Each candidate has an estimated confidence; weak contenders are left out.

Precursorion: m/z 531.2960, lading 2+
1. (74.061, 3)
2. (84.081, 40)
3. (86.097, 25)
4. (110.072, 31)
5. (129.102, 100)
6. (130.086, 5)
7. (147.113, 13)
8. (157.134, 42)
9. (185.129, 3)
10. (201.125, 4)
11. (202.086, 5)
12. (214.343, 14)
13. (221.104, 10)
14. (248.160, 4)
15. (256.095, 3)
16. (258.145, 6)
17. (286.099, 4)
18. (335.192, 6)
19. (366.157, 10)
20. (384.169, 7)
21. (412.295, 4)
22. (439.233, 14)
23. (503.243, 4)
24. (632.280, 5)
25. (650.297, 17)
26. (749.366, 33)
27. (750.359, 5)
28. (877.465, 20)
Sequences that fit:
  AIKVEADSTK, secure, 99%
Modifications: none
Precursor error: +0.9 ppm
Protein's organism: Dreissena polymorpha
Order not shown by the fragments: A1-I2, E5-D7
Marked peaks: {"imm. T": 74.061, "imm. K-NH3": 84.081, "imm. L/I": 86.097, "y_1-H2O": 129.102, "y_1-NH3": 130.086, "y_1": 147.113, "a_2": 157.134, "b_2": 185.129, "y_2": 248.160, "y_3": 335.192, "b_4": 412.295, "y_8^2": 439.233, "y_5-H2O": 503.243, "y_6-H2O": 632.280, "y_6": 650.297, "y_7": 749.366, "y_8": 877.465}

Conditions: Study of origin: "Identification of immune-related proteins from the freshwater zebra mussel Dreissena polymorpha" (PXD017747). Species sampled: Dreissena polymorpha. Enzymatic digestion was performed using trypsin. Measurements were performed with Q Exactive HF as the instrument.